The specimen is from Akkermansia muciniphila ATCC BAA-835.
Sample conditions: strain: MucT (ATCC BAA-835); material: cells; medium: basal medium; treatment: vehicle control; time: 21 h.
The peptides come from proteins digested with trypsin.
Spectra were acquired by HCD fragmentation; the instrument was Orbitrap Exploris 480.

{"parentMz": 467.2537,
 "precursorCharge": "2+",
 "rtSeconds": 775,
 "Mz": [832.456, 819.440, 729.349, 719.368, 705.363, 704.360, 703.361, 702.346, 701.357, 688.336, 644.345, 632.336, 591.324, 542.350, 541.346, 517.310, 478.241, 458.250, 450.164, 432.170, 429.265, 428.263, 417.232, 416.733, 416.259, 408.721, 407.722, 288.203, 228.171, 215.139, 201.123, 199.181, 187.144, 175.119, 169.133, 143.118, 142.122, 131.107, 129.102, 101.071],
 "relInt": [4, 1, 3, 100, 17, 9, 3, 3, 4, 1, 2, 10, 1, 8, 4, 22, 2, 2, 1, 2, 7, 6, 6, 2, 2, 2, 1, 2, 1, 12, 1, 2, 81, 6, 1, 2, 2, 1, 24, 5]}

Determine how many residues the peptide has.
It contains 8 residues.

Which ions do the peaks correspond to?
175.119  y1
288.203  y2
416.259  y3
517.310  y4
632.336  y5
719.368  y6
832.456  y7
416.733  y7 2+
215.139  b2
701.357  y6-H2O
702.346  y6-NH3
407.722  y7-H2O 2+
187.144  a2
458.250  parent-H2O 2+
201.123  int. LS
432.170  int. SDTQ
101.071  imm. Q

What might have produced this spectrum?
TLSDTQIR, firm